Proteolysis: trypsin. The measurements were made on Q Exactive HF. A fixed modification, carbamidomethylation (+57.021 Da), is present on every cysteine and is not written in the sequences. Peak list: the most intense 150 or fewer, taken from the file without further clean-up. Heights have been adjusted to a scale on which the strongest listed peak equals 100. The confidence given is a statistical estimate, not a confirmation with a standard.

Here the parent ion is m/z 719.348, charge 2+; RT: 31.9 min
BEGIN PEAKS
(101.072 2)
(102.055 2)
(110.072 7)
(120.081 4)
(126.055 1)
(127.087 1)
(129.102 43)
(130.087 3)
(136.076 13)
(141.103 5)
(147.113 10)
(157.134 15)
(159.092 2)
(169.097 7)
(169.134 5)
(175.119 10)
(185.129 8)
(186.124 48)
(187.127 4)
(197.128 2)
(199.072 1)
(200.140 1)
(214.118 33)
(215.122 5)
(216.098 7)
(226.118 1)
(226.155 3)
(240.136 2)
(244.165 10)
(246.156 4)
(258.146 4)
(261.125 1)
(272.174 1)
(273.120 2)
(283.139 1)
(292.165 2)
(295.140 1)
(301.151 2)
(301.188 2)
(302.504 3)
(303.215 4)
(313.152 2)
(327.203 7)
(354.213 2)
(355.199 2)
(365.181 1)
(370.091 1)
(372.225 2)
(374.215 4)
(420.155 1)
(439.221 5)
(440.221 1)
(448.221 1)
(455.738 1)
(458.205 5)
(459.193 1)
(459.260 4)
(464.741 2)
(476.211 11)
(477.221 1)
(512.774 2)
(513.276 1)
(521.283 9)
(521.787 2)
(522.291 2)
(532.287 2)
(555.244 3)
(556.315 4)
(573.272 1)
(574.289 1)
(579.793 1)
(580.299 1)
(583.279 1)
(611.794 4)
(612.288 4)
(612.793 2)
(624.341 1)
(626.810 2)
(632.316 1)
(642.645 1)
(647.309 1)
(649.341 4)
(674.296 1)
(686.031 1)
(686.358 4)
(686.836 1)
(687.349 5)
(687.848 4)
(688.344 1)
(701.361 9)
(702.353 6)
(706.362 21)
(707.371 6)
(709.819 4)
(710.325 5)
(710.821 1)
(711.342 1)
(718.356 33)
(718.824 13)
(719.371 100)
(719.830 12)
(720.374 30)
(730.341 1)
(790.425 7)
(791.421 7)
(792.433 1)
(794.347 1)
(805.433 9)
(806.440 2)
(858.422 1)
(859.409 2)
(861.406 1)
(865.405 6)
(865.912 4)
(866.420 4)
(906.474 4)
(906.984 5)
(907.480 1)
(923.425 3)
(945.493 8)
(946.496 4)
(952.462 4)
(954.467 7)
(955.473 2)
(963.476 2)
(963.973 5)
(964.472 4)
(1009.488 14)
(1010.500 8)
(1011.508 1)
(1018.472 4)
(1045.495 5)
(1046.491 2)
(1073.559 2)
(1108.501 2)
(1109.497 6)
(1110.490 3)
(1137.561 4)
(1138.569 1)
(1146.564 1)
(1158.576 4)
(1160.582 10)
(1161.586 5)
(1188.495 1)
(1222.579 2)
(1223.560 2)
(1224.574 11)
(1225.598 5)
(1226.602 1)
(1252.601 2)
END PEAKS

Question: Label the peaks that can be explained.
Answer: y1+ 175.119, y2+ 246.156, y3+ 374.215, y4+ 521.283, y5+ 649.341, y6+ 706.362, y7+ 805.433, y8+ 952.462, y9+ 1009.488, y11+ 1224.574, b2+ 214.118, b3+ 301.151, y5-NH3+ 632.316, y9-CH4SO+ 945.493, y11-CH4SO+ 1160.582, b3-H2O+ 283.139, a2+ 186.124, p-CH4SO++ 687.349, int. SQG 273.120, int. SQGM[Oxidation] 420.155, immonium Q 101.072, immonium F 120.081, a2+ isotope 187.127, b2+ isotope 215.122, y4+ isotope 522.291, p-CH4SO++ isotope 687.848, p-CH4SO++ 2nd isotope 688.344, y6+ isotope 707.371, y7+ isotope 806.440, y9-CH4SO+ isotope 946.496, y9+ isotope 1010.500, y9+ 2nd isotope 1011.508, y11-CH4SO+ isotope 1161.586

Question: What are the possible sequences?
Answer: NVSQGM[Oxidation]VGQFQAR (secure)
Probably mixed in: NVLWQM[Oxidation]DNDRK/2 at m/z 717.84, with y1+ 147.113, y2+ 303.215, b3+ 327.203, y4+ 532.287, y5+ 647.309, y6+ 794.347